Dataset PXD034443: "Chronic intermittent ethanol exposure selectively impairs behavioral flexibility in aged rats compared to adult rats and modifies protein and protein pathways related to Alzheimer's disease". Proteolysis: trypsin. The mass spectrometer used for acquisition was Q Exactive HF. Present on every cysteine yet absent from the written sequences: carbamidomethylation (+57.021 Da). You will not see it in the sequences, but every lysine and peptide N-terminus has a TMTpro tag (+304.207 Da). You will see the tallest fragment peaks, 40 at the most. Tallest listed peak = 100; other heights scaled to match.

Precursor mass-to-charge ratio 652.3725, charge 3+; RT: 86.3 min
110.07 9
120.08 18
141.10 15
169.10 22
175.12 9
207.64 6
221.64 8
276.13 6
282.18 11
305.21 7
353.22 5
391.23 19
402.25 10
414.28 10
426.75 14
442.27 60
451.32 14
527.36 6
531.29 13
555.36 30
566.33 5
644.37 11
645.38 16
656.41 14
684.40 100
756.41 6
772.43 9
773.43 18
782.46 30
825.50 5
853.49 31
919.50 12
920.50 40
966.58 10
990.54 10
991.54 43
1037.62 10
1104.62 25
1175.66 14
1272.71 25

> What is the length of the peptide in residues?
Its length is 14 residues.

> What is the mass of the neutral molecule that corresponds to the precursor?
The m/z less the proton mass (1.00728), all multiplied by 3, is 1954.096 Da.

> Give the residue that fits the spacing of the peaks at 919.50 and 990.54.
The gap amounts to 71.04; the matching residue is alanine (A) at residue mass 71.04.

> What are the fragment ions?
- imm(H), 110.07
- imm(F), 120.08
- internal PA-CO, 141.10
- internal PA, 169.10
- y1, 175.12
- b1(2+), 221.64
- internal FQ, 276.13
- internal PAL, 282.18
- tag ion, 305.21
- internal PALA, 353.22
- b4(2+), 391.23
- y3, 402.25
- a1, 414.28
- b5(2+), 426.75
- b1, 442.27
- a2, 527.36
- y4, 531.29
- b2, 555.36
- y5, 644.37
- a3, 656.41
- b3, 684.40
- y6, 772.43
- y7, 919.50
- y8, 990.54

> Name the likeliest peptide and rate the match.
HLEPALAFQLELNR
Est. probability: 99%

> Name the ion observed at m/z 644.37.
m/z 644.37 is assigned as y5, that is, the last 5 residues (LELNR), charge 1+.

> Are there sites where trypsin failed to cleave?
The peptide contains none.